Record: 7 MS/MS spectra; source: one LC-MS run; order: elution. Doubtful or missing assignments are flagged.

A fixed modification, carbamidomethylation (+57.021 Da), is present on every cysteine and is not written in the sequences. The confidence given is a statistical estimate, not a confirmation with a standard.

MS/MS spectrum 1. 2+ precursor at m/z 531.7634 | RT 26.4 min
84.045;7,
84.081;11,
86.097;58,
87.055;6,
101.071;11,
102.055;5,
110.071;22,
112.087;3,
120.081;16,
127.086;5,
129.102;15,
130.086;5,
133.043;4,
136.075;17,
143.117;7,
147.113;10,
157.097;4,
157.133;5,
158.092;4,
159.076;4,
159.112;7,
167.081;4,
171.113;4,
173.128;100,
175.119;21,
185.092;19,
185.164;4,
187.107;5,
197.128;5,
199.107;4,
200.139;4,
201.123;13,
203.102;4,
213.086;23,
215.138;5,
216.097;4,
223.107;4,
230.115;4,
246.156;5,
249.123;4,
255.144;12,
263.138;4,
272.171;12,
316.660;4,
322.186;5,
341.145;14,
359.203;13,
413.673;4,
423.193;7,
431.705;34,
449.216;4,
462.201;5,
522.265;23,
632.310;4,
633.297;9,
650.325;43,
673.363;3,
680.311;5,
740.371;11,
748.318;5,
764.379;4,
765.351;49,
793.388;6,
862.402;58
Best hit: SLPDQYSPR, probability 99%
Assigned peaks:
84.045: immonium Q-NH3
86.097: immonium L/I
101.071: immonium Q
112.087: immonium R-NH3
136.075: immonium Y
157.097: internal-SP-CO
158.092: y1-NH3
167.081: internal-SP-H2O
173.128: a2
175.119: y1
185.092: internal-SP
201.123: b2
213.086: internal-PD
255.144: y2-NH3
272.171: y2
316.660: y5-H2O^2+
341.145: internal-PDQ
359.203: y3
423.193: y7-NH3^2+
431.705: y7^2+
522.265: y4
632.310: y5-H2O
633.297: y5-NH3
650.325: y5
748.318: y6-NH3
765.351: y6
862.402: y7

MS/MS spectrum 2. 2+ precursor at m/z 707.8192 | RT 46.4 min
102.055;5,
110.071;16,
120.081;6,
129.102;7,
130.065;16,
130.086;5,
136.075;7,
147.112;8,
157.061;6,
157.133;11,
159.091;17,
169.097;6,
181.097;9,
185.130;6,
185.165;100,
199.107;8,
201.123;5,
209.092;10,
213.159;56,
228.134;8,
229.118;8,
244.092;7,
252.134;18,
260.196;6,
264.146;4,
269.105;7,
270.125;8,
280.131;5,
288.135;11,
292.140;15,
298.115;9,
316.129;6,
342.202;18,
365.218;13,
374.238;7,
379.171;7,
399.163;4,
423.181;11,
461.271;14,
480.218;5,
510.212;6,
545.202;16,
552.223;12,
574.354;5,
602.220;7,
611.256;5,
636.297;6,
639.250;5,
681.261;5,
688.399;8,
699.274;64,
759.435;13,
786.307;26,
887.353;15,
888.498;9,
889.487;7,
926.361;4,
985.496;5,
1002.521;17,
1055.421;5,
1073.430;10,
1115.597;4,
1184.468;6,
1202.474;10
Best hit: LVEWTSPGHMEE, probability 99%
Assigned peaks:
102.055: immonium E
110.071: immonium H
159.091: immonium W
185.165: a2
201.123: internal-VE-CO
213.159: b2
229.118: internal-VE
269.105: internal-HM
270.125: internal-WT-H2O
288.135: internal-WT
292.140: internal-PGH
298.115: internal-EW-H2O
316.129: internal-EW
342.202: b3
379.171: internal-SPGH
423.181: internal-PGHM
545.202: y4
552.223: internal-PGHME
602.220: y5
681.261: y6-H2O
699.274: y6
786.307: y7
887.353: y8
1055.421: y9-H2O
1073.430: y9
1184.468: y10-H2O
1202.474: y10

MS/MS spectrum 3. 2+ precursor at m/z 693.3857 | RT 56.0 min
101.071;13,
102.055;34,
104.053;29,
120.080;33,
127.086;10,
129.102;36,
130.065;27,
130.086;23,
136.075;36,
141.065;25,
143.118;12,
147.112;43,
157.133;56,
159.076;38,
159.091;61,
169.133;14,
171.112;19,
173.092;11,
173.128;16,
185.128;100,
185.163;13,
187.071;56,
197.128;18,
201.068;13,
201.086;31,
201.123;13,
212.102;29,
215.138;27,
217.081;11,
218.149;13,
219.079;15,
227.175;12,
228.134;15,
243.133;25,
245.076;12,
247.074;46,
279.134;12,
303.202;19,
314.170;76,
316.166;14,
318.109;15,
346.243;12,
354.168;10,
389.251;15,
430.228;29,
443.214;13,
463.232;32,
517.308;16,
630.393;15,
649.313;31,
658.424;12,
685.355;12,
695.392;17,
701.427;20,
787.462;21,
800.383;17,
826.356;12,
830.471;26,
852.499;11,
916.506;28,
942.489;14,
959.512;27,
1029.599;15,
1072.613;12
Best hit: LAELEEALQK[Carbamyl]AK, probability 90%
Assigned peaks:
101.071: immonium Q
102.055: immonium E
129.102: y1-H2O
130.086: y1-NH3
147.112: y1
157.133: a2
185.128: b2
201.123: y2-NH3
218.149: y2
314.170: b3
389.251: y3
443.214: internal-AELE
517.308: y4
630.393: y5
701.427: y6
830.471: y7
942.489: y8-NH3
959.512: y8

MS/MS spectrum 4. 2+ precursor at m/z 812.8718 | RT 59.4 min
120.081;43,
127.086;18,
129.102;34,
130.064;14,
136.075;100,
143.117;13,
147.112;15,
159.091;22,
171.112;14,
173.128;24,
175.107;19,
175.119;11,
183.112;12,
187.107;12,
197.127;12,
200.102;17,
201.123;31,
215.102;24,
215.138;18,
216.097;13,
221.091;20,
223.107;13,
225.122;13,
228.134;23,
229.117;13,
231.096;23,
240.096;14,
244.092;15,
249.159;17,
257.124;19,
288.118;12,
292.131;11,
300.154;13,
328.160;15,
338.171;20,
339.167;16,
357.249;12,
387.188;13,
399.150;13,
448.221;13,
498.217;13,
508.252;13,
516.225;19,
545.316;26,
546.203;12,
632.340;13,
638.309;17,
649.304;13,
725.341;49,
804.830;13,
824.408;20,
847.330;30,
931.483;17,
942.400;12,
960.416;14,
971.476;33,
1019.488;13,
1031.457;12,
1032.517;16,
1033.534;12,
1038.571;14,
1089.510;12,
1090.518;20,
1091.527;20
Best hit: VDATEESDLAQQYGV, probability 99%
Assigned peaks:
136.075: immonium Y
175.107: y2
187.107: a2
215.102: b2
288.118: internal-DAT
300.154: internal-DLA
328.160: internal-AQQ
338.171: y3
387.188: b4
448.221: y4-H2O
498.217: b5-H2O
516.225: b5
847.330: b8
942.400: b9-H2O
960.416: b9
1031.457: b10

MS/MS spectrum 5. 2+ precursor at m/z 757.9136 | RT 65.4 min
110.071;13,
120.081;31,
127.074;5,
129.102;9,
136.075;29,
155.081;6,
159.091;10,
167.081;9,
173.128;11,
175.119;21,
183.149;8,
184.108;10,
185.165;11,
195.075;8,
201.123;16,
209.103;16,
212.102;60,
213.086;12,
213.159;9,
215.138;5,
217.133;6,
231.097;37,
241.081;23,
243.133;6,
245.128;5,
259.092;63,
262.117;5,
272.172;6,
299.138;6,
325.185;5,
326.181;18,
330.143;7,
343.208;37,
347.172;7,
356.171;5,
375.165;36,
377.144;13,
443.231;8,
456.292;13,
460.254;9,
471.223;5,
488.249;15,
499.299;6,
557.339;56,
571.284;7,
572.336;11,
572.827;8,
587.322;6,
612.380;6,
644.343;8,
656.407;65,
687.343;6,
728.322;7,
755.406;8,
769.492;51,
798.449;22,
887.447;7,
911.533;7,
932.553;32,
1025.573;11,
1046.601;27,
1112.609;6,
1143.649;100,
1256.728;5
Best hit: EELPNYLVTLPAR, probability 99%
Assigned peaks:
136.075: immonium Y
173.128: internal-VT-CO
175.119: y1
184.108: internal-PN-CO
185.165: internal-LV-CO
201.123: internal-VT
212.102: internal-PN
213.159: internal-LV
215.138: internal-TL
231.097: a2
241.081: b2-H2O
243.133: internal-EL
259.092: b2
325.185: internal-LPN
326.181: y3-NH3
343.208: y3
375.165: internal-PNY
456.292: y4
488.249: internal-LPNY
557.339: y5
656.407: y6
728.322: b6-H2O
769.492: y7
932.553: y8
1046.601: y9
1143.649: y10
1256.728: y11

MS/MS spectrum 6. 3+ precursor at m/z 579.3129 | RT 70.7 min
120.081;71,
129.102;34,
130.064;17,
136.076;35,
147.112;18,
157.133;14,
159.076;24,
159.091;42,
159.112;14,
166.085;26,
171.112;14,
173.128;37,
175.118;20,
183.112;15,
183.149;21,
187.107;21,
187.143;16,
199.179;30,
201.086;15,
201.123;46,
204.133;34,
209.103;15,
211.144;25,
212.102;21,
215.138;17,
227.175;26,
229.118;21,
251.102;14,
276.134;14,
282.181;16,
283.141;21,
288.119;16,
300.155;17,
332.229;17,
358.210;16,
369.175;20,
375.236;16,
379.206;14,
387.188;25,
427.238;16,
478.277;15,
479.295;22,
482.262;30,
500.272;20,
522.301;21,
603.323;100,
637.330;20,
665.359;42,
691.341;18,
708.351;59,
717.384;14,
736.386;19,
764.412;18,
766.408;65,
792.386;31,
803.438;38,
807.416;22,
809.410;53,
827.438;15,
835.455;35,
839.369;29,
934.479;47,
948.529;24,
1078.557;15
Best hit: LSVEALNSLTGEFK[Carbamyl]GK, probability 30%; alternatively other, probability 70%
Assigned peaks:
120.081: immonium F
129.102: y1-H2O
147.112: y1
173.128: a2
183.112: b2-H2O
187.107: y2-NH3
201.123: b2
204.133: y2
282.181: b3-H2O
288.119: internal-TGE
300.155: internal-VEA
358.210: y3-NH3
375.236: y3
387.188: internal-SVEA
482.262: b5-H2O
500.272: b5
522.301: y4
691.341: y6-NH3
792.386: y7-NH3
809.410: y7

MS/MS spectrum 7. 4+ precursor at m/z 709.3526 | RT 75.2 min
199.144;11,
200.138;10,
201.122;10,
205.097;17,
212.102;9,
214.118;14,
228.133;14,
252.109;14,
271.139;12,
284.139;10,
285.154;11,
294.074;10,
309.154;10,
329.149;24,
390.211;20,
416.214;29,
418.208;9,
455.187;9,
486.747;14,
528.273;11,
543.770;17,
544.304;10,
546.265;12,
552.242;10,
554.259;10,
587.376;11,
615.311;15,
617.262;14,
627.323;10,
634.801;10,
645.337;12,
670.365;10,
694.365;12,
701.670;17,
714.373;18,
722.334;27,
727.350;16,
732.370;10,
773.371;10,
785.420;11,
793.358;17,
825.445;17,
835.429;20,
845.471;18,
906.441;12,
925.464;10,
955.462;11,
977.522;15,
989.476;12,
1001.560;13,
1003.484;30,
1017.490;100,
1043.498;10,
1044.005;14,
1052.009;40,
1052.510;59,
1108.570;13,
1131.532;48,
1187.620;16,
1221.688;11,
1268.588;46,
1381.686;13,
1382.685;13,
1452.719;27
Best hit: GFGGVQVSPPNENVAIHNPFRPWWE, probability 99%
Assigned peaks:
200.138: internal-VQ-CO
205.097: b2
212.102: internal-PN
214.118: internal-NV
228.133: internal-VQ
252.109: internal-HN
284.139: internal-PW
285.154: internal-GVQ
309.154: internal-PPN
390.211: a5
418.208: b5
455.187: internal-PNEN
546.265: b6
552.242: internal-PPNEN
554.259: internal-PNENV
617.262: y4
627.323: b7-H2O
634.801: y9^2+
645.337: b7
701.670: y17^3+
732.370: b8
773.371: y5
1003.484: y16^2+
1017.490: y7
1043.498: y17-NH3^2+
1044.005: y17-NH3^2+ isotope
1052.009: y17^2+
1052.510: y17^2+ isotope
1131.532: y8
1268.588: y9
1381.686: y10
1382.685: y10 isotope
1452.719: y11

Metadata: In terms of species, the sample is from Homo sapiens. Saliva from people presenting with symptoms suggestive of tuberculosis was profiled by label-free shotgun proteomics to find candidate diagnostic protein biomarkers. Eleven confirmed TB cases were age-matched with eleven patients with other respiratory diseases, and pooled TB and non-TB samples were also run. Sample conditions: material: saliva. The protease here was trypsin. The mass spectrometer used was Q Exactive, with HCD as the fragmentation method.